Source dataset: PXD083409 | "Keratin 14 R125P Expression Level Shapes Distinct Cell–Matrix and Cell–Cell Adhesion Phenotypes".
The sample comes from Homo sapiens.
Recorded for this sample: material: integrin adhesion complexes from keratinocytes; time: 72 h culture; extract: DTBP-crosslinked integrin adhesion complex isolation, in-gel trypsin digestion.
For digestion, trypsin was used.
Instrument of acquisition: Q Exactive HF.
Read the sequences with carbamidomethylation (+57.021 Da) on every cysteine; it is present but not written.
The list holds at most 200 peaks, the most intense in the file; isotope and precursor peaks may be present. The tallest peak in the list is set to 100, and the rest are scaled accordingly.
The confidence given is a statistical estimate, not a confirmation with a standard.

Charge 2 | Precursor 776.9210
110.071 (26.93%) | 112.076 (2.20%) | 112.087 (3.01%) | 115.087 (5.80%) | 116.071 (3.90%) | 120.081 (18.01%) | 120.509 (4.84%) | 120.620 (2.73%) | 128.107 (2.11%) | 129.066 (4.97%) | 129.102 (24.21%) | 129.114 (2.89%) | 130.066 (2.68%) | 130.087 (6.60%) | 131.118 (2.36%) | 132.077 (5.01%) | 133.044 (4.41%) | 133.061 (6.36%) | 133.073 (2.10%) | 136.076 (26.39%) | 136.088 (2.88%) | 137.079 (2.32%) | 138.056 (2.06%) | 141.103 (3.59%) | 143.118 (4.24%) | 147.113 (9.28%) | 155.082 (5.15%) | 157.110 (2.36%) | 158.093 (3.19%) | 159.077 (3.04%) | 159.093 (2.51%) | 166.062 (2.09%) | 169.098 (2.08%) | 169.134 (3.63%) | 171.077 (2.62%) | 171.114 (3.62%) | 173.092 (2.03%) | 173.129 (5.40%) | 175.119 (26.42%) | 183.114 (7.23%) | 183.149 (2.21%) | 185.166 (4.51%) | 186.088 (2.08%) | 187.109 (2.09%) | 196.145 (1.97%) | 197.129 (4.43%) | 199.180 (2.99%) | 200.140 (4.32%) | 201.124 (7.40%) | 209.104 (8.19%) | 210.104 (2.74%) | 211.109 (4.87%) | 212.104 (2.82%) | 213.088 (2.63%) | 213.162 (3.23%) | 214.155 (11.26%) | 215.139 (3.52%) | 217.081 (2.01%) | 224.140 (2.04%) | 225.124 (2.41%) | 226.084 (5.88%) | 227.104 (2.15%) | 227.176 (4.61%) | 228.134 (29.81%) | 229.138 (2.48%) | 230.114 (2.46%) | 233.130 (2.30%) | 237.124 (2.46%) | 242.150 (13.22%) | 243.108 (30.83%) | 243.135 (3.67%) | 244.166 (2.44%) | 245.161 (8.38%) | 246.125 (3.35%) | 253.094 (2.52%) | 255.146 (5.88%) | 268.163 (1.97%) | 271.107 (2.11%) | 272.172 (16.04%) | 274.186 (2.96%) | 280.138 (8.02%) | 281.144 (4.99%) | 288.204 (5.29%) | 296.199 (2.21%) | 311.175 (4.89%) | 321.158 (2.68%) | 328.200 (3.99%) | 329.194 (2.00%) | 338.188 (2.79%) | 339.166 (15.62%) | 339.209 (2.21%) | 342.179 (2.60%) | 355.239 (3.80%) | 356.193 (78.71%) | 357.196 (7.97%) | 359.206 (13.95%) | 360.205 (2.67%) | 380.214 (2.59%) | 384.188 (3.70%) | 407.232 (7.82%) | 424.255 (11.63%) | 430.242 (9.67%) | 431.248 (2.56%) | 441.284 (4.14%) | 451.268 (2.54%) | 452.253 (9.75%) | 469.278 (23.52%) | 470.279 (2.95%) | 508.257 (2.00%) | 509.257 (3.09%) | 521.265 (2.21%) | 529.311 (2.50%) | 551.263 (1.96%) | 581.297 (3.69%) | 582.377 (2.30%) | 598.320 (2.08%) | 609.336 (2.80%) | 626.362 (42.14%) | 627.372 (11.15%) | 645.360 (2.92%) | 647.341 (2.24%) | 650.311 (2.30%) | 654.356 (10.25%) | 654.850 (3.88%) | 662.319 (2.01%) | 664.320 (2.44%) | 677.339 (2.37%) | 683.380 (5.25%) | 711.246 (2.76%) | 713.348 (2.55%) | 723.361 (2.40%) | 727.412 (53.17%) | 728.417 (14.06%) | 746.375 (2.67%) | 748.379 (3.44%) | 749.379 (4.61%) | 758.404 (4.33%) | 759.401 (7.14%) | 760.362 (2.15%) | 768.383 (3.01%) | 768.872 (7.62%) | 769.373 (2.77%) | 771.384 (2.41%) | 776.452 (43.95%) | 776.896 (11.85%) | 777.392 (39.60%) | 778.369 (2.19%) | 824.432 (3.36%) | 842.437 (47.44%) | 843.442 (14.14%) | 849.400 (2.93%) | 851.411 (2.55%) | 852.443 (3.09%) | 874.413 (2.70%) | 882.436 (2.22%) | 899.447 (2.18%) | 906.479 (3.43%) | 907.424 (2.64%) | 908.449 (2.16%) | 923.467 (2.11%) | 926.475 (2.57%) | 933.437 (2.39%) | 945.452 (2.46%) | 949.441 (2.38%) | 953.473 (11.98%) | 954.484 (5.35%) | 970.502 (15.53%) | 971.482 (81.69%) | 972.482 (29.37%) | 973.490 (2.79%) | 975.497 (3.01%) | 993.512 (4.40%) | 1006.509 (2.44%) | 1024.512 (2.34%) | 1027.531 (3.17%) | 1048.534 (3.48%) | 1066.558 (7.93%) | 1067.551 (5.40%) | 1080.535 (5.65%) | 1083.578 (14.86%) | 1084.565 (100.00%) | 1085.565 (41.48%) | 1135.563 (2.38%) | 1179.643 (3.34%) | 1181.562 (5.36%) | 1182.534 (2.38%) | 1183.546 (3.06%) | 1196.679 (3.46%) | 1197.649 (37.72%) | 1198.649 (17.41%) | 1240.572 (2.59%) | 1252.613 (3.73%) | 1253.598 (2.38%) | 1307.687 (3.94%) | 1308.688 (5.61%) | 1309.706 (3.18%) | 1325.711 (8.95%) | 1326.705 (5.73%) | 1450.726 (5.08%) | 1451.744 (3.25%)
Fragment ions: 175.12 -> y1+, 272.17 -> y2+, 359.21 -> y3+, 430.24 -> y4+, 529.31 -> y5+, 626.36 -> y6+, 727.41 -> y7+, 842.44 -> y8+, 971.48 -> y9+, 1084.57 -> y10+, 1197.65 -> y11+, 1325.71 -> y12+, 228.13 -> b2+, 356.19 -> b3+, 469.28 -> b4+, 157.11 -> y1-H2O+, 158.09 -> y1-NH3+, 255.15 -> y2-NH3+, 342.18 -> y3-NH3+, 609.34 -> y6-NH3+, 824.43 -> y8-H2O+, 953.47 -> y9-H2O+, 1066.56 -> y10-H2O+, 1179.64 -> y11-H2O+, 1307.69 -> y12-H2O+, 1308.69 -> y12-NH3+, 654.36 -> y12-H2O++, 211.11 -> b2-NH3+, 339.17 -> b3-NH3+, 451.27 -> b4-H2O+, 452.25 -> b4-NH3+, 200.14 -> a2+, 328.20 -> a3+, 441.28 -> a4+, 143.12 -> internal VA-CO, 159.08 -> internal AS, 169.13 -> internal PV-CO, 171.11 -> internal VA, 197.13 -> internal PV, 199.18 -> internal LL-CO, 214.16 -> internal QL-CO, 215.14 -> internal LQ[+0.9840]-CO, 217.08 -> internal DT, 227.18 -> internal LL, 242.15 -> internal QL, 243.11 -> internal NQ, 243.14 -> internal LQ[+0.9840], 112.09 -> imm. R-NH3, 129.11 -> imm. R, 229.14 -> b2+ 13C, 357.20 -> b3+ 13C, 431.25 -> y4+ 13C, 470.28 -> b4+ 13C, 728.42 -> y7+ 13C, 843.44 -> y8+ 13C, 954.48 -> y9-H2O+ 13C, 972.48 -> y9+ 13C, 973.49 -> y9+ 13C2, 1085.57 -> y10+ 13C, 1198.65 -> y11+ 13C, 1326.71 -> y12+ 13C
Best match: INQLLQ[+0.9840]DTPVASPR 99%
Mods: deamidation on Q6
Chemical formula: C67H113N19O23
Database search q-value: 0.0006
Protein's organism: Homo sapiens
Precursor neutral mass: 1551.827 Da